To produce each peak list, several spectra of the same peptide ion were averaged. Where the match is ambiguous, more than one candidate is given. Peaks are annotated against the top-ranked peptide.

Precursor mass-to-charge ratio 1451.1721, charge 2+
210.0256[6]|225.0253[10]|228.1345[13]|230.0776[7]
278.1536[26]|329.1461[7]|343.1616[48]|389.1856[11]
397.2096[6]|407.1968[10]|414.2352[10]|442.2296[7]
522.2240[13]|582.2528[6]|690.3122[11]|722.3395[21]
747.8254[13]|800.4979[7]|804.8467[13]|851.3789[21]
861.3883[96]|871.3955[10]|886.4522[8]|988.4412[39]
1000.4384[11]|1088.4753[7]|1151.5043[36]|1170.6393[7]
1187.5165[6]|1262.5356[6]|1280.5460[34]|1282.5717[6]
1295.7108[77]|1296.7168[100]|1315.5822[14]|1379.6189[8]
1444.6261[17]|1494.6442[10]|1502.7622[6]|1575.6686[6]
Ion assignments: 278.1536 is y2 +MK; 407.1968 is y3 +E; 522.2240 is y4 +D; 722.3395 is y6 +SI; 851.3789 is y7 +E; 988.4412 is y8 +H; 1151.5043 is y9 +Y; 1280.5460 is y10 +E; 1379.6189 is y11 +V; 690.3122 is y11++; 1494.6442 is y12 +D; 747.8254 is y12++; 804.8467 is y13++ +N; 861.3883 is y14++ +L; 389.1856 is y3-H2O; 1262.5356 is y10-H2O; 228.1345 is internal-LN; 230.0776 is internal-ND; 329.1461 is internal-NDV; 343.1616 is internal-LND; 442.2296 is internal-LNDV
Plausible peptides:
- M[+15.9949]FKNWGLMRLNDVEYHESIDEMK: medium
- MFKNWGLM[+15.9949]RLNDVEYHESIDEMK: very low

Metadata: Taxon: Escherichia coli. The spectra were recorded with HCD fragmentation.